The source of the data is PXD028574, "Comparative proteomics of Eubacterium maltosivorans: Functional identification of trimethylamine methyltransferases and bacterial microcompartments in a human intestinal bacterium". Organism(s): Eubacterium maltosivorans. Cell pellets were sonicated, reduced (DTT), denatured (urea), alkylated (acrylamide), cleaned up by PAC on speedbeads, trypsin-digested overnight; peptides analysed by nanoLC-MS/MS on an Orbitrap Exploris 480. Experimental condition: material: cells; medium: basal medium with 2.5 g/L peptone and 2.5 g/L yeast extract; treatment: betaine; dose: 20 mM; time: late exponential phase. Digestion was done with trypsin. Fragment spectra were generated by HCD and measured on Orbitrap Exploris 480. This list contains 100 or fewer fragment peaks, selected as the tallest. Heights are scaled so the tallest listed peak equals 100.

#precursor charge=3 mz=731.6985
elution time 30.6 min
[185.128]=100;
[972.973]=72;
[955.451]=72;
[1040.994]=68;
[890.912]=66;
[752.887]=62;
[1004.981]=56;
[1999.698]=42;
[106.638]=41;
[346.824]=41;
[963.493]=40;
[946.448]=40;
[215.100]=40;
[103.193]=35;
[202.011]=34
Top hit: IAVEM[+15.9949]EEEGLITKEEAVMR, probability 90%
Precursor error: +1.5 ppm; Explained intensity: 41%; Bonds covered: 4 of 18; Protein: Pyruvate, phosphate dikinase (CPZ25_001755, A0A4V1GLK3); Position in protein: 348-366; Neutral mass: 2192.074 Da; Order not shown by the fragments: I1-A2, E4-E6, E7-I11, T12-R19
Assignments: 963.493 y8, 752.887 y13²⁺, 955.451 y16²⁺, 1004.981 y17²⁺, 185.128 b2